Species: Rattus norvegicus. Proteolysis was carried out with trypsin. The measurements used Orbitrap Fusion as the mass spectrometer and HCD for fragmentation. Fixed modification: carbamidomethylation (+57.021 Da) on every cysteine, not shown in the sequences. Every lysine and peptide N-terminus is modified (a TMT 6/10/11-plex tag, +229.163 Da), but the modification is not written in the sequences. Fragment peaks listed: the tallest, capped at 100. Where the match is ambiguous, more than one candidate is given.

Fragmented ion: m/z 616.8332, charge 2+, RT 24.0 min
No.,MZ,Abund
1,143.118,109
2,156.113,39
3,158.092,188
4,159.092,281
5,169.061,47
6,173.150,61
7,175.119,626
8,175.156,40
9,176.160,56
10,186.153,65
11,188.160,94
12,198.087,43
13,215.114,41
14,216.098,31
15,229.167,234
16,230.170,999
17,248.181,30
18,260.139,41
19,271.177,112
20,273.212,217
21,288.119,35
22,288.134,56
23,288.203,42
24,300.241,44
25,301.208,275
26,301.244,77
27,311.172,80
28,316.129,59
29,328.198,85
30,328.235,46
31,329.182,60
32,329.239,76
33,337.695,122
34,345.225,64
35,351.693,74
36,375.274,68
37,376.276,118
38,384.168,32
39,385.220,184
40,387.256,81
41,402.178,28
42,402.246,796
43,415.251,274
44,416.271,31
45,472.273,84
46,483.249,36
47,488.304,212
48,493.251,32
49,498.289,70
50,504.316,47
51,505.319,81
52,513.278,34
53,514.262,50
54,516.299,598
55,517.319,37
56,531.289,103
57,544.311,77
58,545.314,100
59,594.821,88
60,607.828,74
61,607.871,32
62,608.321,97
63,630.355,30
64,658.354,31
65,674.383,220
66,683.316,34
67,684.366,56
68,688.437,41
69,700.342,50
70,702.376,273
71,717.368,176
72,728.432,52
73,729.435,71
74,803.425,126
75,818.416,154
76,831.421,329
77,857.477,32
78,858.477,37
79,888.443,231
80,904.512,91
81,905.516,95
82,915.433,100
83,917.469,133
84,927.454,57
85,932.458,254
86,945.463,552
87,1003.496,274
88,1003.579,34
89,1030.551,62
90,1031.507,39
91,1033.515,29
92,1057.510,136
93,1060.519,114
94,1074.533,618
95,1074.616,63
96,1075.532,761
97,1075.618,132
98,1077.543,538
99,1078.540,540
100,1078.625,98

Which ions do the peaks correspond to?
- 158.092: y1-NH3
- 159.092: imm W
- 175.119: y1
- 198.087: internal NT-H2O
- 216.098: internal NT
- 230.170: intact tag
- 260.139: internal TW-CO
- 271.177: y2-NH3
- 273.212: a1
- 288.134: internal TW
- 288.203: y2
- 301.208: b1
- 316.129: internal WE
- 328.198: y3-NH3
- 345.225: y3
- 384.168: internal NTW-H2O
- 385.220: y4-NH3
- 387.256: a2
- 402.178: internal NTW
- 402.246: y4
- 415.251: b2
- 488.304: a3
- 498.289: b3-H2O
- 513.278: y5-H2O
- 514.262: y5-NH3
- 516.299: b3
- 531.289: y5
- 607.828: prec-H2O++
- 608.321: prec-NH3++
- 674.383: a4
- 684.366: b4-H2O
- 700.342: y6-NH3
- 702.376: b4
- 717.368: y6
- 803.425: a5
- 818.416: y7
- 831.421: b5
- 888.443: b6
- 915.433: y8-NH3
- 917.469: a7
- 927.454: b7-H2O
- 932.458: y8
- 945.463: b7

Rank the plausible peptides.
ANTWEGGIR 0.99

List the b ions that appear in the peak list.
b1, b2, b3, b4, b5, b6 and b7.